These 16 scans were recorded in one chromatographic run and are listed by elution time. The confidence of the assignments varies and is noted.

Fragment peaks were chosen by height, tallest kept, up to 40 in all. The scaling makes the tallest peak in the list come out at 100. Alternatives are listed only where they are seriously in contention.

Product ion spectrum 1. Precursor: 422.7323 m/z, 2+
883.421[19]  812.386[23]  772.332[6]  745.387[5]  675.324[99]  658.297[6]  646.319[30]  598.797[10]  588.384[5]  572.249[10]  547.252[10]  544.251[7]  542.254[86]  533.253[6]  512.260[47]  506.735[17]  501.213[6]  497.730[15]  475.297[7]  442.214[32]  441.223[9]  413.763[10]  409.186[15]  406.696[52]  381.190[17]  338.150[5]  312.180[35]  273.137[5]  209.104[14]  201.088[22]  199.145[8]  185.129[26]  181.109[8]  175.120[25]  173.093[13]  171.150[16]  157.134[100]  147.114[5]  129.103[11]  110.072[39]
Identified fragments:
mz,ion
646.319,y5
175.120,y1
171.150,a2
547.252,y4
199.145,b2
745.387,y6
Top candidate: VVVNEER [moderate]

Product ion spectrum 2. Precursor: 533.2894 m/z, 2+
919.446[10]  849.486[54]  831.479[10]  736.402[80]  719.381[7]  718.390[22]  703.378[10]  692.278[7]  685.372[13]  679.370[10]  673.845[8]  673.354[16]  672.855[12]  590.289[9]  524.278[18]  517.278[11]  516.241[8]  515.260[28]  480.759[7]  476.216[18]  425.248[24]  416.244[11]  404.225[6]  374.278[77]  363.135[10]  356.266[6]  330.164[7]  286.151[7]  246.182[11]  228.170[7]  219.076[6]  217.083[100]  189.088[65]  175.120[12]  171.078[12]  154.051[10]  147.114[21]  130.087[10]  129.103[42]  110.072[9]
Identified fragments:
mz,ion
217.083,b2
736.402,y6
374.278,y3
189.088,a2
849.486,y7
129.103,y1-H2O
425.248,y7^2+
718.390,y6-H2O
147.114,y1
476.216,int. IGSW[Dioxidation]
524.278,p-H2O^2+
416.244,y7-H2O^2+
246.182,y2
831.479,y7-H2O
130.087,y1-NH3
228.170,y2-H2O
330.164,b3
480.759,y8-H2O^2+
719.381,y6-NH3
356.266,y3-H2O
Top candidate: SEIGSW[Dioxidation]KVK [strong]

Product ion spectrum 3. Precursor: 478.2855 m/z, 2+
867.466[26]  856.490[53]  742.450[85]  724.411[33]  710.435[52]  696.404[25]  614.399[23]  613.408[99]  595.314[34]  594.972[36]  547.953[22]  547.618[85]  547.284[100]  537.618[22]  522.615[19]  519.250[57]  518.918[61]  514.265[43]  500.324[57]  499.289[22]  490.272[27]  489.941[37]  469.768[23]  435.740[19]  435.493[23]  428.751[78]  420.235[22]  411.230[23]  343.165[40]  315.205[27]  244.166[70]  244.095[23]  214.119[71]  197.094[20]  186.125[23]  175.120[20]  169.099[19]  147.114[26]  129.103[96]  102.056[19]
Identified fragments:
mz,ion
613.408,y6
129.103,y1-H2O
742.450,y7
428.751,y8^2+
214.119,b2
244.166,y2
500.324,y5
856.490,y8
343.165,b3
315.205,y3
147.114,y1
244.095,int. NE
186.125,a2
469.768,p-NH3^2+
420.235,y8-NH3^2+
197.094,b2-NH3
102.056,immonium E
169.099,int. AP
Top candidate: VNELGKAPK [very strong]

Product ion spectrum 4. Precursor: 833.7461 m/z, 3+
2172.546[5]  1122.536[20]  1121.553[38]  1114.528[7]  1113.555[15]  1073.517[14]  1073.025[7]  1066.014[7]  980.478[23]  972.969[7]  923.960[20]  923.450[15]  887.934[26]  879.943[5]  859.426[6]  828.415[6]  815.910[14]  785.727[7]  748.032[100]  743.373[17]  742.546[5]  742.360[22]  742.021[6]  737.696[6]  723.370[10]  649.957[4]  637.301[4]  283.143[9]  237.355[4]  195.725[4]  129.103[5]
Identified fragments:
mz,ion
748.032,y24^3+
1121.553,y24^2+
887.934,y19^2+
980.478,y21^2+
923.960,y20^2+ isotope
923.450,y20^2+
815.910,y17^2+
723.370,y15^2+
283.143,int. PGQ
785.727,y25^3+
1073.025,y23^2+
859.426,y18^2+
637.301,b7-NH3
Top candidate: SGIPGQNAGSGQGSGGP[Oxidation]GFTGRAPVNR [very weak]

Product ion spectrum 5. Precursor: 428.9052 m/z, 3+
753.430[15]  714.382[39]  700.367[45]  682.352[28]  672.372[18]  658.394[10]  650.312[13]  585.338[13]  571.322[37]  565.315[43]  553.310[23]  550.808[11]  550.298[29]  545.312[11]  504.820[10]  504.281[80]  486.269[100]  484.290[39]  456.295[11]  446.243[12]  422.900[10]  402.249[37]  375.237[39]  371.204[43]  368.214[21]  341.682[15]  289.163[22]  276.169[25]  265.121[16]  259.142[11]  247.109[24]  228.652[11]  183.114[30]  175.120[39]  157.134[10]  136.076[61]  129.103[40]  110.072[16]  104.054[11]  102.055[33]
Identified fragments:
mz,ion
486.269,y4
700.367,b6
371.204,b3
375.237,y3
484.290,b4
714.382,y6
175.120,y1
571.322,b5
102.055,immonium E
682.352,b6-H2O
276.169,y2
553.310,b5-H2O
672.372,a6
341.682,b6-H2O^2+
585.338,y5
456.295,a4
259.142,y2-NH3
422.900,p-H2O^3+
Top candidate: VRDLSEVE[Dehydrated]VTR [moderate] / VRDLSE[Dehydrated]VEVTR [very weak]
The peaks do not settle the modification site.

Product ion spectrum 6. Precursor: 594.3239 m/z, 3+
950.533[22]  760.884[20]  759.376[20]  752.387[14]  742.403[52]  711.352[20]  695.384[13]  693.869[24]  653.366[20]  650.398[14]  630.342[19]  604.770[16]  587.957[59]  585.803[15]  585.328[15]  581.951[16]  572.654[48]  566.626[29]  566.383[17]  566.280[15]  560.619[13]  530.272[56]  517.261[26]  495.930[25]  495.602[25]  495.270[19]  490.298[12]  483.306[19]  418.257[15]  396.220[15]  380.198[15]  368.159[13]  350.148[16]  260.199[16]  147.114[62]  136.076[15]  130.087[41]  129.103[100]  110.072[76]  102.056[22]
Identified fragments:
mz,ion
129.103,y1-H2O
147.114,y1
572.654,p-CH4SO^3+
130.087,y1-NH3
950.533,y8
102.056,immonium E
711.352,b13^2+
760.884,b14^2+
759.376,b7
483.306,b5
630.342,b6
260.199,y2
418.257,y7^2+
136.076,immonium Y
380.198,b7^2+
650.398,y5
695.384,b7-CH4SO
Top candidate: GRVLGM[Oxidation]EADGKYQVIK with an M+1 precursor [very strong]

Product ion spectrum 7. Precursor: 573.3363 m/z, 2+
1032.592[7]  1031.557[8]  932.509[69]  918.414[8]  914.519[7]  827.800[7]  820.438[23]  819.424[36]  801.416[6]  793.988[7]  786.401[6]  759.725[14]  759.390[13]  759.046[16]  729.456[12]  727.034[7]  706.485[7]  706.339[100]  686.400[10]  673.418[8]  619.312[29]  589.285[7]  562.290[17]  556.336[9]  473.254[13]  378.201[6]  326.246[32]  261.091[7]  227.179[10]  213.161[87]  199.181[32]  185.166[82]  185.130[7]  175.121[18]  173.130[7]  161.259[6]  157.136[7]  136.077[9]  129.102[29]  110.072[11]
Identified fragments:
mz,ion
706.339,y8
213.161,b2
185.166,a2
932.509,y10
819.424,y9
326.246,b3
129.102,y1-H2O
619.312,y7
562.290,y6
1031.557,y11
801.416,y9-H2O
378.201,y4
Top candidate: IVLISGPSSSGK with an M+1 precursor [very strong]

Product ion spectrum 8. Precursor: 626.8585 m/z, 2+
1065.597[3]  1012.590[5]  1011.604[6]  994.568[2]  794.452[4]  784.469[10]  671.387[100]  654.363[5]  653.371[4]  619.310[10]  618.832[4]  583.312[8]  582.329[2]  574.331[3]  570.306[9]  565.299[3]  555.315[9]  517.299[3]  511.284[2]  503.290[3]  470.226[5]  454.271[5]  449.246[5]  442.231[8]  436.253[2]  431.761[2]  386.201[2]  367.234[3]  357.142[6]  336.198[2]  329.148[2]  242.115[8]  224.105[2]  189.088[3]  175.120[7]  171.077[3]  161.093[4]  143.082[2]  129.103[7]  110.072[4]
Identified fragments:
mz,ion
671.387,y6
784.469,y7
242.115,b3
175.120,y1
1011.604,y9
654.363,y6-NH3
653.371,y6-H2O
1065.597,y10-NH3
565.299,b6-NH3
574.331,y5
503.290,y4
171.077,b2
336.198,y6^2+
994.568,y9-NH3
224.105,b3-H2O
582.329,b6
143.082,a2
Top candidate: T[Dehydrated]SANLLPATVQR [weak] / TS[Dehydrated]ANLLPATVQR [very weak]
The peaks do not settle the modification site.

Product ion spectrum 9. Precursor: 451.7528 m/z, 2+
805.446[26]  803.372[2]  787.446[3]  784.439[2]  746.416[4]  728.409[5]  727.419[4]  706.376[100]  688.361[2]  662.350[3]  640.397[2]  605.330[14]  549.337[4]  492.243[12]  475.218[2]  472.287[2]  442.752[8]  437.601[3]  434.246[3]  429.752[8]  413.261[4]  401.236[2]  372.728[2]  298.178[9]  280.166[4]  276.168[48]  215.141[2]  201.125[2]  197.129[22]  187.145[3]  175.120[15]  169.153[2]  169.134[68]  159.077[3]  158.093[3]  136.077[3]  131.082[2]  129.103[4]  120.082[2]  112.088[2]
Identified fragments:
mz,ion
706.376,y6
169.134,a2
276.168,y2
805.446,y7
197.129,b2
175.120,y1
605.330,y5
492.243,y4
298.178,b3
442.752,p-H2O^2+
280.166,b3-H2O
158.093,y1-NH3
187.145,int. TI-CO
475.218,y4-NH3
215.141,int. TI
112.088,immonium R-NH3
201.125,int. VT
688.361,y6-H2O
Top candidate: PVTITDTR [very strong]

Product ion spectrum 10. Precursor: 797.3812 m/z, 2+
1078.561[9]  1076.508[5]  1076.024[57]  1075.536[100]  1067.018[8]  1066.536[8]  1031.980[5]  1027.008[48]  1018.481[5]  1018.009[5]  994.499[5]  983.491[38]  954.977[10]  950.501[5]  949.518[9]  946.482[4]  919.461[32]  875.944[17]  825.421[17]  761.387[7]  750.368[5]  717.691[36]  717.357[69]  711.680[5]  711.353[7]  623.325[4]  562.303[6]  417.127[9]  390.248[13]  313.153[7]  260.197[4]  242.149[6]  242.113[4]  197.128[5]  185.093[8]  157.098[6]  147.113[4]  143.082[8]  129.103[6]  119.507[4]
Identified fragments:
mz,ion
1078.561,y9
949.518,y8
417.127,b4
711.353,y12^2+
129.103,y1-H2O
260.197,y2
147.113,y1
Top candidate: DGEDVEGFNQKDLK [moderate]

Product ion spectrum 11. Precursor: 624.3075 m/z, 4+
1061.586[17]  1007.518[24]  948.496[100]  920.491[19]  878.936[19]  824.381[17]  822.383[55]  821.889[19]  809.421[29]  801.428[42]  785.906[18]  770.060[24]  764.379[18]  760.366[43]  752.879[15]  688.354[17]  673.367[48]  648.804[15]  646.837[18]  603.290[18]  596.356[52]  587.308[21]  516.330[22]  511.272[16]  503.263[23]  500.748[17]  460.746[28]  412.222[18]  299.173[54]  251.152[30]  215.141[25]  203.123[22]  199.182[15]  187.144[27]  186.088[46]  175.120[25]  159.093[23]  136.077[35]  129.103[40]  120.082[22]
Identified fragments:
mz,ion
760.366,y20^3+
136.077,immonium Y
460.746,y8^2+
187.144,a2
215.141,b2
175.120,y1
1007.518,y9
159.093,immonium W
120.082,immonium F
587.308,y5
920.491,y8
646.837,y11^2+
603.290,b16^3+
412.222,y7^2+
Top candidate: LTPRGPDDEGYWVSPHVAFGHR with an M+1 precursor [strong]

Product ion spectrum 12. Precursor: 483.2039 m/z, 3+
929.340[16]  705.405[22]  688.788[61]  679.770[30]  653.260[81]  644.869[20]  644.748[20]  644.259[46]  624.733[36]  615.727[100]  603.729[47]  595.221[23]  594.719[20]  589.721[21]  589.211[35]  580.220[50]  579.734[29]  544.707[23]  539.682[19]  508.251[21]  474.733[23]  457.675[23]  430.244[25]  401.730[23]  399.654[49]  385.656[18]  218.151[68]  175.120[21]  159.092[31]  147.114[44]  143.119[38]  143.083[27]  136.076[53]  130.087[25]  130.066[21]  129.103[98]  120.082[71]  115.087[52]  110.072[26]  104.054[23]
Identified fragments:
mz,ion
129.103,y1-H2O
653.260,y10^2+
218.151,y2
688.788,y11^2+
136.076,immonium Y
115.087,a2
603.729,y9^2+
644.259,y10-H2O^2+
147.114,y1
159.092,immonium W
679.770,y11-H2O^2+
143.083,b2
130.087,y1-NH3
457.675,y7^2+
104.054,immonium M
595.221,y9-NH3^2+
594.719,y9-H2O^2+
644.748,y10-NH3^2+
929.340,b8
Top candidate: AAVYEPEMWDAK, carrying a calcium ion in place of two protons (+37.947 Da) at an undetermined site [strong]

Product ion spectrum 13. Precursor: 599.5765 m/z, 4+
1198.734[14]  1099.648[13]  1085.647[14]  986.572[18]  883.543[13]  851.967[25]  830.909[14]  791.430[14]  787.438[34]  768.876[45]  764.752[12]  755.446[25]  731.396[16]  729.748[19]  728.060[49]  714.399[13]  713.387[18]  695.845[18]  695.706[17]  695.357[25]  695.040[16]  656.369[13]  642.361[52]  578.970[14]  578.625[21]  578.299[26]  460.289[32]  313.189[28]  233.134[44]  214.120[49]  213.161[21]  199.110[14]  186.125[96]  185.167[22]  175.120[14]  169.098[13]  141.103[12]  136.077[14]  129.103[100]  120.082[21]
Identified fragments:
mz,ion
186.125,a2
728.060,y20^3+
214.120,b2
460.289,y4
313.189,b3
120.082,immonium F
695.040,y19^3+
175.120,y1
Top candidate: NVVLDKKFGSPLITNDGVTIAR plus a calcium ion in place of two protons (+37.947 Da), site not determined [weak]

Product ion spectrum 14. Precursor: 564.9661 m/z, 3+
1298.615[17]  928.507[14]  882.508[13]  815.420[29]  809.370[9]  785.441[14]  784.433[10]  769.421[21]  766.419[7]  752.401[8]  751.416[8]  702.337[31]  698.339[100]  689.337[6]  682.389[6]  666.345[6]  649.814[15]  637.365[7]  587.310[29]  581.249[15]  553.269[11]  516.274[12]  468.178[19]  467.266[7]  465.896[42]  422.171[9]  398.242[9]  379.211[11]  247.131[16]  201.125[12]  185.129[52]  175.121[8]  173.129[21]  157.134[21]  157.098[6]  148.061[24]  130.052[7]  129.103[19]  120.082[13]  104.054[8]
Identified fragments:
mz,ion
698.339,y13^2+
185.129,b2
465.896,y13^3+
702.337,y6
815.420,y7
587.310,y5
157.134,a2
468.178,int. PSN[Ammonia-loss]GE
1298.615,y12
649.814,y12^2+
928.507,y8
120.082,immonium F
516.274,y4
379.211,y3
175.121,y1
689.337,y13-H2O^2+
Top candidate: IAIPSN[Ammonia-loss]GELLDAHFGR [moderate]

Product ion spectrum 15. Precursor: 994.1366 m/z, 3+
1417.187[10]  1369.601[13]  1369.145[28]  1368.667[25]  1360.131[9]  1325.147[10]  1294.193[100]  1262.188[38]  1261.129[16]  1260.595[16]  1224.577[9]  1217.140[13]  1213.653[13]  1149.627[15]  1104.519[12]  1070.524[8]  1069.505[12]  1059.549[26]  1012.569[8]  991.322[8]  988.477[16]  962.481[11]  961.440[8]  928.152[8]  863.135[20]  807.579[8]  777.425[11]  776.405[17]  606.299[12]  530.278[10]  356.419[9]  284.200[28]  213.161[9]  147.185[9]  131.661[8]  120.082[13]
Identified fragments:
mz,ion
1059.549,y9
1368.667,y24^2+
776.405,y7
1260.595,y22^2+
988.477,p-NH3^3+
120.082,immonium F
1104.519,y19^2+
606.299,y5
962.481,y8
1417.187,y25^2+
530.278,y9^2+
1325.147,y23^2+
1360.131,b24^2+
961.440,b17^2+
Top candidate: FPSEAQLAFRNMENN[Deamidated]GNPWGIGWTSR [weak] / FPSEAQLAFRNMEN[Deamidated]NGNPWGIGWTSR [very weak] / FPSEAQLAFRN[Deamidated]MENNGNPWGIGWTSR [very weak] / FPSEAQLAFRNMENNGN[Deamidated]PWGIGWTSR [very weak]
The peaks do not settle the modification site.

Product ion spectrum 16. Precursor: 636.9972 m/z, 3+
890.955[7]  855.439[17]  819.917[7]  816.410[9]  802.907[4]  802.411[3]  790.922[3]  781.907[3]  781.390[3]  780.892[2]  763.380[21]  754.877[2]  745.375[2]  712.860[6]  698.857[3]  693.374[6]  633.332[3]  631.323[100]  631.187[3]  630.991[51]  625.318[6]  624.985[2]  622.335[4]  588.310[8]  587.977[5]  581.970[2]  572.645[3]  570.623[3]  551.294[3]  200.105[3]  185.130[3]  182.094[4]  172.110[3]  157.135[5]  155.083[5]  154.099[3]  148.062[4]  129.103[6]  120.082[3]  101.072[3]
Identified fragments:
mz,ion
631.323,p-NH3^3+
630.991,p-H2O^3+
763.380,y15^2+
855.439,y17^2+
816.410,b17-NH3^2+
588.310,y7
819.917,y16^2+
890.955,y18^2+
712.860,y14^2+
157.135,int. AI-CO
182.094,b2-H2O
148.062,y1
200.105,b2
101.072,a1
172.110,a2
781.390,b16-NH3^2+ isotope
185.130,int. AI
780.892,b16-NH3^2+
745.375,b15-NH3^2+
754.877,y15-NH3^2+
Top candidate: QAAITKEISEIVGGAAALE + a potassium ion in place of a proton (+37.956 Da) (site open) [very weak]

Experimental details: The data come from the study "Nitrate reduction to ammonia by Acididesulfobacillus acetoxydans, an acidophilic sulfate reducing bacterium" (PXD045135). In terms of species, the sample is from Acididesulfobacillus acetoxydans. Sample details: strain: DSM 29876; material: cells; medium: anoxic basal medium with glycerol and yeast extract; time: mid-exponential phase; treatment: sulfate as electron acceptor (20 mM sulfate). The proteins underwent trypsin digestion. The spectra come from Orbitrap Exploris 480, and fragmentation was by HCD.